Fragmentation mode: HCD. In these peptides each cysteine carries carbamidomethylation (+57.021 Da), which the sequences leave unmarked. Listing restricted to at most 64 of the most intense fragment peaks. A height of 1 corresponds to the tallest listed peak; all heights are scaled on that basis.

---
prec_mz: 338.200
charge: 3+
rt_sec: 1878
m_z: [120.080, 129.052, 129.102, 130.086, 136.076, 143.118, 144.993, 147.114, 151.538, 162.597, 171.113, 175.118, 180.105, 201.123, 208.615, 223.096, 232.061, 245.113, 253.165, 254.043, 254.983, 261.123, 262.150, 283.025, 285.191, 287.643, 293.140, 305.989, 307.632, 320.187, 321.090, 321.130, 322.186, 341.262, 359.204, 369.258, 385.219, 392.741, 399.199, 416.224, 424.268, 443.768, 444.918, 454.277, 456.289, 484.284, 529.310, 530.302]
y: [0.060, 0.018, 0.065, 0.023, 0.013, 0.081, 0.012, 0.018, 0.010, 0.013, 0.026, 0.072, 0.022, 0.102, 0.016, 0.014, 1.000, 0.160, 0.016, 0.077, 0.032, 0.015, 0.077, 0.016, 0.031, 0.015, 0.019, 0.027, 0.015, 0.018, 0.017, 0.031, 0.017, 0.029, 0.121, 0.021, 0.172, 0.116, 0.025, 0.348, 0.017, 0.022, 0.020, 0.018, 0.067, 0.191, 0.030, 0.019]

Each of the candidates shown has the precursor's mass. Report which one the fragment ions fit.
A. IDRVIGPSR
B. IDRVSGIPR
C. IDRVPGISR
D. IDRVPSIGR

A fits best.

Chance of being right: 0.99
Fragment matches:
175.118 → y1+
262.150 → y2+
359.204 → y3+
180.105 → y3++
416.224 → y4+
208.615 → y4++
529.310 → y5+
392.741 → y7++
385.219 → b3+
484.284 → b4+
399.199 → y4-NH3+
201.123 → a2+
456.289 → a4+
369.258 → int. RVI